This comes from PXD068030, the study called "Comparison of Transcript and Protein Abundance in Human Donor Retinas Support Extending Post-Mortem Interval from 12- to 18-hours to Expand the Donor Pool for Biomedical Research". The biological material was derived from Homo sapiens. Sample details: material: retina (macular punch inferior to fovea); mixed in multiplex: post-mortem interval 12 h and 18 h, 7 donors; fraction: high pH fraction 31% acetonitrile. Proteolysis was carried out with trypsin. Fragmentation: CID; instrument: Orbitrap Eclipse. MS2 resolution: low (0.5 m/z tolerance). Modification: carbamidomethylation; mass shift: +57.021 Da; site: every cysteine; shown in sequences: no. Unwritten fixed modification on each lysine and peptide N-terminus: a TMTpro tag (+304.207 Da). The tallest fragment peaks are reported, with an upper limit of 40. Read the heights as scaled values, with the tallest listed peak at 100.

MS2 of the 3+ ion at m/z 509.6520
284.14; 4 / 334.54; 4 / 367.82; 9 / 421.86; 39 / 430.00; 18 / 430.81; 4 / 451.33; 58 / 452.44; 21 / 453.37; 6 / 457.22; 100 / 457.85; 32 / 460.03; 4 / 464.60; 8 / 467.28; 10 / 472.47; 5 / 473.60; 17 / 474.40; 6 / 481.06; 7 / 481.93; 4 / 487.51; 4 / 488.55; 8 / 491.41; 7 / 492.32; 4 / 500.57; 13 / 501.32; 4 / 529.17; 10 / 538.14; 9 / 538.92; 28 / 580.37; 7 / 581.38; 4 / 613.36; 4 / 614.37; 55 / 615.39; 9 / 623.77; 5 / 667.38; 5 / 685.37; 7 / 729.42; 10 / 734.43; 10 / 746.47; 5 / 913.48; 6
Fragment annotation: 421.86 is b5(2+) | 451.33 is y1 | 452.44 is y1 isotope | 457.22 is y5(2+) or b6(2+) | 538.92 is b7(2+) | 614.37 is y2 or b3 | 667.38 is y3-18 | 685.37 is y3 | 729.42 is b4
Sequence: LPVDIAYK
Match probability: 85%
Other possibilities: LPVEVAYK, probability 10%
Modified residues: only the fixed ones; Intensity explained: 57%; Bonds covered: 3 of 7; From protein: Desmoplakin (DSP, P15924); Protein positions: 2386-2393; Organism: Homo sapiens; Residues whose order the peaks leave open: L1-D4, A6-Y7